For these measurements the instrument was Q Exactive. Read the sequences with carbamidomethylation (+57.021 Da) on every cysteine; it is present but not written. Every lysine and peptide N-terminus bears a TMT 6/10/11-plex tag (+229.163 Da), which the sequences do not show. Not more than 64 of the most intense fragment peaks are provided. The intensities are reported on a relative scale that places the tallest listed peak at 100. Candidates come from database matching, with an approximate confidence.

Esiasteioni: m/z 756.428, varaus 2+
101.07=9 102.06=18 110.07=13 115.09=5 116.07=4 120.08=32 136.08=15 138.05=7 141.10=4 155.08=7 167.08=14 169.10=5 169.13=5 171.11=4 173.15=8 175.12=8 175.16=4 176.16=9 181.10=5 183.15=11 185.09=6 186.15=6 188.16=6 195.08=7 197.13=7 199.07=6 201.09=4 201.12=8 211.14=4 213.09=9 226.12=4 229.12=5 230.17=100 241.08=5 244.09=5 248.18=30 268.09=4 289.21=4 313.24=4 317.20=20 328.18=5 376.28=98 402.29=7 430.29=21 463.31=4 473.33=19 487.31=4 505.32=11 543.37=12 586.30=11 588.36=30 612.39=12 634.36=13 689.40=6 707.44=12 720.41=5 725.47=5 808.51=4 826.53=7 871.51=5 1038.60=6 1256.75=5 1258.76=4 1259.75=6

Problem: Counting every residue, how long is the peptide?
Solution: 9 residues in total.

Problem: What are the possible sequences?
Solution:
#1 SLLS(+79.97)LTPDK - 0.95
#2 SLLSLT(+79.97)PDK - 0.05

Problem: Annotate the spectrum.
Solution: 230.17 = tag ion, 289.21 = a(1), 317.20 = b(1), 376.28 = y(1), 402.29 = a(2), 430.29 = b(2), 543.37 = b(3), 588.36 = y(3), 612.39 = b(4)-H3PO4, 689.40 = y(4), 707.44 = p-H3PO4 2+, 725.47 = b(5)-H3PO4, 826.53 = b(6)-H3PO4, 871.51 = y(6)-H3PO4, 1038.60 = b(8)-H3PO4

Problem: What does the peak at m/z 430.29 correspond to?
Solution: The ion at m/z 430.29 is b(2), corresponding to the first 2 residues (SL), charge 1+.